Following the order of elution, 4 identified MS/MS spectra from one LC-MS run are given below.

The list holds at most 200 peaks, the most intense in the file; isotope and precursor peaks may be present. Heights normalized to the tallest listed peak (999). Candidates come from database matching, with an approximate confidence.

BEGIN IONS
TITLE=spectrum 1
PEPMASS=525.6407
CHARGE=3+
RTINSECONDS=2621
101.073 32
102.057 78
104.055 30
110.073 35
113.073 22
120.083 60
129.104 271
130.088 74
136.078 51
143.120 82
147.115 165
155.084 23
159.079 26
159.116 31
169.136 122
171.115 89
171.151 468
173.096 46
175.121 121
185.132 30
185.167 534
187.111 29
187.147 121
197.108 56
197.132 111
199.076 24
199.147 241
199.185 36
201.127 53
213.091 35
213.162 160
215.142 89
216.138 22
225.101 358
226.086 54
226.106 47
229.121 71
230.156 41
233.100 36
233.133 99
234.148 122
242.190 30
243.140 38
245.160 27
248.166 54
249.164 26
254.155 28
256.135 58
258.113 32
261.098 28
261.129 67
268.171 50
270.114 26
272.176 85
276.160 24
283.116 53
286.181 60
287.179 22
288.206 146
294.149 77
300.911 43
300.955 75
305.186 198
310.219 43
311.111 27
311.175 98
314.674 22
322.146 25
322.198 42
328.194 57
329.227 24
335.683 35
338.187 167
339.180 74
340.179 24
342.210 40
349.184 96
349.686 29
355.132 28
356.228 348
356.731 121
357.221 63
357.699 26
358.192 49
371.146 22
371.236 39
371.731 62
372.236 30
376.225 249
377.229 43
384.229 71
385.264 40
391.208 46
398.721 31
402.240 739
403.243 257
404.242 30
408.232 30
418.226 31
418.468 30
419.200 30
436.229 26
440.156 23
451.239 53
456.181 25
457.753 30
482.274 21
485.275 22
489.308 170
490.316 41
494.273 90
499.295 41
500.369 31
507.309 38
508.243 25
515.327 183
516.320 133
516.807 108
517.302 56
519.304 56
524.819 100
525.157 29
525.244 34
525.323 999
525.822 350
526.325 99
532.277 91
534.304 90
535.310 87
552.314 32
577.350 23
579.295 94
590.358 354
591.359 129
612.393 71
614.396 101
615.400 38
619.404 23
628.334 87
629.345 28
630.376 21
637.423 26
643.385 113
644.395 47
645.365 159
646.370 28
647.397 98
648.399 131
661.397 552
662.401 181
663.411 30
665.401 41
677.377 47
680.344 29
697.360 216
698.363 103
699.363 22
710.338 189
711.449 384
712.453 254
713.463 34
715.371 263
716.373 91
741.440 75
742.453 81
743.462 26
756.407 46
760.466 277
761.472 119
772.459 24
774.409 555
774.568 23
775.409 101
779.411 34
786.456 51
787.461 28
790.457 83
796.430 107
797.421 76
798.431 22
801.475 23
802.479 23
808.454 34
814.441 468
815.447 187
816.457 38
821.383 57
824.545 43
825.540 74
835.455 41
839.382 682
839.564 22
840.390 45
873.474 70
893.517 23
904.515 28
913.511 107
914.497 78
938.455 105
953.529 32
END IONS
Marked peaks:
661.40  y7
814.44  b7
590.36  y6
760.47  y8
129.10  y1-H2O
715.37  b6
376.23  y4
697.36  b6-H2O
305.19  y3
815.45  b7 iso1
662.40  y7 iso1
489.31  y5
147.12  y1
591.36  y6 iso1
234.15  y2
761.47  y8 iso1
643.39  y7-H2O
913.51  b8
796.43  b7-H2O
698.36  b6-H2O iso1
349.18  b6-H2O++
716.37  b6 iso1
628.33  b5
742.45  y8-H2O
102.06  imm E
797.42  b7-NH3
130.09  y1-NH3
357.22  int. SVVA
371.73  y8-H2O++
286.18  int. SVV
519.30  precursor-H2O+++
268.17  int. SVV-H2O
358.19  b6++
377.23  y4 iso1
322.20  y7-H2O++
490.32  y5 iso1
499.30  b4
371.24  b3
816.46  b7 iso2
101.07  imm Q
398.72  b7-H2O++
663.41  y7 iso2
372.24  y8-H2O++ iso1
242.19  b2
349.69  b6-H2O++ iso1
245.16  y5++
743.46  y8-H2O iso1
216.14  y2-H2O
314.67  b5++
287.18  y3-H2O
699.36  b6-H2O iso2
798.43  b7-NH3 iso1
Interpretation: KLEQESVVATLAASK at M+1, firm
Molecular formula: C68H120N18O24 | Calculated mass: 1572.8723 Da | Matched intensity: 30% | Species: Carnobacterium maltaromaticum | Residues whose order the peaks leave open: K1-L2

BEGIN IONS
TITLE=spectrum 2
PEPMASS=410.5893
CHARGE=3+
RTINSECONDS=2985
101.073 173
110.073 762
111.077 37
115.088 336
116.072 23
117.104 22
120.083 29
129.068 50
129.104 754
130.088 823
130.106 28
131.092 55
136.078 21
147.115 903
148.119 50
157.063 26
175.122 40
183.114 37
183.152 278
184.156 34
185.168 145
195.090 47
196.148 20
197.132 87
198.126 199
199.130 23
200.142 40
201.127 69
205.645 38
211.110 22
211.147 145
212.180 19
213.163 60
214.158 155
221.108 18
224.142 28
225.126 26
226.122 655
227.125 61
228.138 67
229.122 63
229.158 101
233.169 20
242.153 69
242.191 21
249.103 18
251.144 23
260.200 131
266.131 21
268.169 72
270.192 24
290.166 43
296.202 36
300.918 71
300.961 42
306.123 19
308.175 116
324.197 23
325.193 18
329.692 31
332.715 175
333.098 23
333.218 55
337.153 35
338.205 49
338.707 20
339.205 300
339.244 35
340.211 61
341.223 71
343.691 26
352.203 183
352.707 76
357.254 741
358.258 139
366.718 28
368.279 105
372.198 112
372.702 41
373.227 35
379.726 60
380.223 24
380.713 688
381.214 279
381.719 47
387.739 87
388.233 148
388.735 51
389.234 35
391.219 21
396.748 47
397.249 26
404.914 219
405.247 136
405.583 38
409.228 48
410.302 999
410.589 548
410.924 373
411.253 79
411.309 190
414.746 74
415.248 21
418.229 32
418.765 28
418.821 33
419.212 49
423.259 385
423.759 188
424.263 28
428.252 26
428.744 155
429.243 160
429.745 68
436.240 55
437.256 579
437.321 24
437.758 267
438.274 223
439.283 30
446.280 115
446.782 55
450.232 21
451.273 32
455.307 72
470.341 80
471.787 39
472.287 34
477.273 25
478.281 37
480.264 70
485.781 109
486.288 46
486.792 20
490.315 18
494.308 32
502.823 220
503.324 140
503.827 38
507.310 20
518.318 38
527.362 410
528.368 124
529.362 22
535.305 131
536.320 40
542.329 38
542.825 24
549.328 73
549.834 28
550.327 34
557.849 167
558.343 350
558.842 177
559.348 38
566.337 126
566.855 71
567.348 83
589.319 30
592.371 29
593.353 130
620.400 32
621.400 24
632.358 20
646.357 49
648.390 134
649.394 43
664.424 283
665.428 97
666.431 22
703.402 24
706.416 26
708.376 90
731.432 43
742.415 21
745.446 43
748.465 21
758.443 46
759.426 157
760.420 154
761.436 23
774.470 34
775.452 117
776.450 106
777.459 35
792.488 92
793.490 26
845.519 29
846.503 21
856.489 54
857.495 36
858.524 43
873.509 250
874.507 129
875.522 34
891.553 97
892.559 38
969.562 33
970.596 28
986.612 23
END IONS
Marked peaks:
147.12  y1
130.09  y1-NH3
110.07  imm H
129.10  y1-H2O
357.25  y3
380.71  b7++
226.12  b2
437.26  b8++
410.59  precursor+++
527.36  y5
410.92  precursor+++ iso1
558.34  y10-NH3++
339.21  b3
664.42  y6
381.21  b7++ iso1
183.15  int. LP-CO
437.76  b8++ iso1
873.51  b8
438.27  b4
502.82  y9++
404.91  precursor-NH3+++
198.13  a2
352.20  b6++
558.84  y10-NH3++ iso1
332.72  y6++
101.07  imm Q
429.24  b8-NH3++ iso1
214.16  int. QL-CO
428.74  b8-NH3++
388.23  y7-NH3++
211.15  int. LP
185.17  int. LV-CO
503.32  y9++ iso1
358.26  y3 iso1
405.25  precursor-NH3+++ iso1
260.20  y2
874.51  b8 iso1
566.34  b5
528.37  y5 iso1
775.45  y7-NH3
308.18  int. HGL
446.28  y8++
372.20  b7-NH3++
485.78  b9++
776.45  y7-NH3 iso1
665.43  y6 iso1
891.55  y8
792.49  y7
470.34  y4
352.71  b6++ iso1
268.17  int. GLP
566.86  y10++
341.22  int. QLV
242.15  int. QL
429.75  b8-NH3++ iso2
228.14  int. VQ
340.21  b3 iso1
227.13  b2 iso1
213.16  int. LV
446.78  y8++ iso1
333.22  y6++ iso1
131.09  y1-NH3 iso1
388.74  y7-NH3++ iso1
148.12  y1 iso1
381.72  b7++ iso2
396.75  y7++
195.09  int. HG
372.70  b7-NH3++ iso1
200.14  int. VQ-CO
405.58  precursor-NH3+++ iso2
503.83  y9++ iso2
892.56  y8 iso1
559.35  y10-NH3++ iso2
542.33  b10++
111.08  imm H iso1
478.28  int. LVQH
339.24  y3-H2O
389.23  y7-NH3++ iso2
777.46  y7-NH3 iso2
184.16  int. LP-CO iso1
494.31  y9-NH3++
130.11  y1-H2O iso1
343.69  b6-NH3++
397.25  y7++ iso1
793.49  y7 iso1
428.25  b8-H2O++
477.27  b9-NH3++
542.83  b10++ iso1
703.40  b6
199.13  a2 iso1
666.43  y6 iso2
242.19  y2-H2O
742.42  b7-H2O
266.13  int. QH
Interpretation: PQLVQHGLPLK, firm
Molecular formula: C57H96N16O14 | Calculated mass: 1228.7292 Da | Matched intensity: 70% | Species: Carnobacterium maltaromaticum | Residues whose order the peaks leave open: none

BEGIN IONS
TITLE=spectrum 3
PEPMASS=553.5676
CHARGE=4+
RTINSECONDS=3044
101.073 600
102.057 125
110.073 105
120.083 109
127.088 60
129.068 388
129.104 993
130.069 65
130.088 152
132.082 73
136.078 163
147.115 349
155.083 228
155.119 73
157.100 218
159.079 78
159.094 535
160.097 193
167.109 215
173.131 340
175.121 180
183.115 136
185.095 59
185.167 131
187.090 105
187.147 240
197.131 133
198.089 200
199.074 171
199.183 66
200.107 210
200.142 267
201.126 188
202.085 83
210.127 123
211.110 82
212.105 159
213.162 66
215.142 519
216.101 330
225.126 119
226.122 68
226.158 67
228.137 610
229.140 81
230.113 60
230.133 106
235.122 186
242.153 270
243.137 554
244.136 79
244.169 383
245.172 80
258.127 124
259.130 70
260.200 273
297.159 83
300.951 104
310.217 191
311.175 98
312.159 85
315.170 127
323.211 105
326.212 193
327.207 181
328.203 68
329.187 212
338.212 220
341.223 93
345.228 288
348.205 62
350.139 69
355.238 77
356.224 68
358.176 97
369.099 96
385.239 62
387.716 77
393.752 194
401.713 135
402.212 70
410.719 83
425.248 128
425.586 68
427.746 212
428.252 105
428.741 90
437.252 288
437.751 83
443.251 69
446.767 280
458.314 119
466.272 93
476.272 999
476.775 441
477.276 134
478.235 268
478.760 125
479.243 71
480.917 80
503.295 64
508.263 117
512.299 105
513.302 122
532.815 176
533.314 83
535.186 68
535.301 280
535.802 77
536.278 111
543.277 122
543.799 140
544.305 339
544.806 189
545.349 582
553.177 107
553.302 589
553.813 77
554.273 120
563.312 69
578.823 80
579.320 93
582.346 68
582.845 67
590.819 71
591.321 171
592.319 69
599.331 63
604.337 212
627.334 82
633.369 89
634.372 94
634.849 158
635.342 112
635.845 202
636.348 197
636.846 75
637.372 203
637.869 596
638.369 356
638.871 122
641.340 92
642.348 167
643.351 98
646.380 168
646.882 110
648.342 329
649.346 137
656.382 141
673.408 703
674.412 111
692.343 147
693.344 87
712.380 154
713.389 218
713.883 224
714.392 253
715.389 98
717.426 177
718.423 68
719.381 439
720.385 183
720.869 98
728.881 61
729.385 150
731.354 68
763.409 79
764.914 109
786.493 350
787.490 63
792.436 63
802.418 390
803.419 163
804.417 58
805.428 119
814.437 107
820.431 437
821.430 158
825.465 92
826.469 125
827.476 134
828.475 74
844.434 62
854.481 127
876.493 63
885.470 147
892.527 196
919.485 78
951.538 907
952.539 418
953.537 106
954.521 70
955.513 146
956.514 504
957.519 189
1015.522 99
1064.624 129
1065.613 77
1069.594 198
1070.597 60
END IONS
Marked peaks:
476.27  y8++
129.10  y1-H2O
951.54  y8
101.07  imm Q
637.87  y11-NH3++
476.78  y8++ iso1
719.38  b7
820.43  b8
952.54  y8 iso1
802.42  b8-H2O
638.37  y11-NH3++ iso1
147.12  y1
648.34  b6
260.20  y2
242.15  int. LGA
478.24  b4
604.34  y5
427.75  y7++
329.19  int. TVQ
637.37  y11-H2O++
310.22  int. VIP
720.39  b7 iso1
327.21  int. VQV
717.43  y6
532.82  y9++
591.32  b5
646.38  y11++
136.08  imm Y
803.42  b8-H2O iso1
821.43  b8 iso1
130.09  y1-NH3
692.34  int. PHITNE
649.35  b6 iso1
401.71  b8-H2O++
477.28  y8++ iso2
1064.62  y9
854.48  y7
315.17  b3
102.06  imm E
638.87  y11-NH3++ iso2
646.88  y11++ iso1
953.54  y8 iso2
110.07  imm H
428.25  y7++ iso1
311.18  int. TVQ-H2O
341.22  int. QVI
693.34  int. PHITNE iso1
410.72  b8++
533.31  y9++ iso1
297.16  b3-H2O
402.21  b8-H2O++ iso1
350.14  int. GEY
592.32  b5 iso1
718.42  y6 iso1
582.35  y10++
582.85  y10++ iso1
792.44  a8
348.21  int. IPH
804.42  b8-H2O iso2
Interpretation: KGEYLGATVQVIPHITNEIK at M+1, firm
Molecular formula: C100H164N26O30 | Calculated mass: 2209.2107 Da | Matched intensity: 38% | Residues whose order the peaks leave open: K1-E3, T16-E18

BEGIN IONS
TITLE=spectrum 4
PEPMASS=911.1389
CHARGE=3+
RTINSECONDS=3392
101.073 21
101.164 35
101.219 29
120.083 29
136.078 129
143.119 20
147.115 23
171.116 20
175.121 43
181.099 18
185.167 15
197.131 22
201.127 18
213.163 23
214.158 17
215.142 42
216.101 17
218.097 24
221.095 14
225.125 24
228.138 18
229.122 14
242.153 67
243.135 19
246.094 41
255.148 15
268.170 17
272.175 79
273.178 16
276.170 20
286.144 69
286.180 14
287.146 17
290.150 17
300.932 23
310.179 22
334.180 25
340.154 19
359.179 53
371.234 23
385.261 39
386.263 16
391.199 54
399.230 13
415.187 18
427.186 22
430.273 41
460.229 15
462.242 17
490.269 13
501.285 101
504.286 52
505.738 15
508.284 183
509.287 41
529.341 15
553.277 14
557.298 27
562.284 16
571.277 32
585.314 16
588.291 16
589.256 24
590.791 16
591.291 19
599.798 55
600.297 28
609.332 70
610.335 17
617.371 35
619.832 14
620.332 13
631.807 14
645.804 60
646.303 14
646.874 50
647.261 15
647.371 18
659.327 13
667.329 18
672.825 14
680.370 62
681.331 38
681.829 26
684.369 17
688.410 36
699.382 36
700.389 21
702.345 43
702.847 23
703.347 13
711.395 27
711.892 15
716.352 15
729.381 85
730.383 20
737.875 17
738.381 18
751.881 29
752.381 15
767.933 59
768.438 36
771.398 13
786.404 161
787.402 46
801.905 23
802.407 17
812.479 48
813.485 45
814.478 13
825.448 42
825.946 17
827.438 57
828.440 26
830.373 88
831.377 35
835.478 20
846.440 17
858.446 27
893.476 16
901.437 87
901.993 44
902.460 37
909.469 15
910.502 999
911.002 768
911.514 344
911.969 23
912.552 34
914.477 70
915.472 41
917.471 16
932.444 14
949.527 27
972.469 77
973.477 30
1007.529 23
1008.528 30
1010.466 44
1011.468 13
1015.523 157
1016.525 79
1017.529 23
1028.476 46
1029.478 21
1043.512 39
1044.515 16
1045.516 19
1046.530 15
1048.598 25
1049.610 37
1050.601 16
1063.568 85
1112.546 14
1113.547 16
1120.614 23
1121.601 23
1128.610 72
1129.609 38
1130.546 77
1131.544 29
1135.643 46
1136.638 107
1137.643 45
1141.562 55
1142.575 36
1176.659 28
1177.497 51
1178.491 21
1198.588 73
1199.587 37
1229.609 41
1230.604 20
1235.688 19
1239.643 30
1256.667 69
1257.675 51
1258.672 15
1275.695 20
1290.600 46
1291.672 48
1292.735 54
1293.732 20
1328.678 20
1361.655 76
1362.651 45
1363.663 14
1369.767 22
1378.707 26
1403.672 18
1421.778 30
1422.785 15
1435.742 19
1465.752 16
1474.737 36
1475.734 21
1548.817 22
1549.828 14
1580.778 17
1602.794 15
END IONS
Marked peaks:
508.28  y4
1015.52  y9
136.08  imm Y
830.37  b7
1016.53  y9 iso1
1361.66  b12
1198.59  b11
1128.61  y10
609.33  y5
914.48  y8
1256.67  y11
680.37  y6
827.44  y7
1141.56  b10
599.80  b11++
1257.68  y11 iso1
1028.48  b9
1362.65  b12 iso1
1010.47  b9-H2O
509.29  y4 iso1
1129.61  y10 iso1
681.33  b12++
1199.59  b11 iso1
1142.58  b10 iso1
1474.74  b13
831.38  b7 iso1
1008.53  y18++
1239.64  y11-NH3
120.08  imm F
600.30  b11++ iso1
858.45  b15++
828.44  y7 iso1
681.83  b12++ iso1
334.18  int. IGY
801.91  b14++
1017.53  y9 iso2
147.12  y1
1369.77  y12
310.18  y2
1029.48  b9 iso1
101.07  imm Q
1475.73  b13 iso1
591.29  b11-NH3++
738.38  b13++ iso1
462.24  int. GYIQ
802.41  b14++ iso1
610.34  y5 iso1
737.88  b13++
893.48  y16-H2O++
562.28  b10-H2O++
590.79  b11-H2O++
1602.79  b14
1258.67  y11 iso2
505.74  b9-H2O++
619.83  y11-H2O++
672.83  b12-NH3++
1363.66  b12 iso2
490.27  y4-H2O
1011.47  b9-H2O iso1
620.33  y11-H2O++ iso1
Interpretation: SRLDENDPTIGYIQITSFATPTYK at M+1, firm
Molecular formula: C122H188N30O41 | Calculated mass: 2729.3548 Da | Matched intensity: 28% | Species: Carnobacterium maltaromaticum | Residues whose order the peaks leave open: S1-N6, P8-T9, P21-T22

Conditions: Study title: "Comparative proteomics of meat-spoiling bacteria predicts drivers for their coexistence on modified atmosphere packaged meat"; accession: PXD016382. Sample details: material: bacterial cells; medium: meat simulation medium; time: exponential growth phase. Protease: trypsin. The instrument in this experiment was Q Exactive HF-X; ions were fragmented by HCD.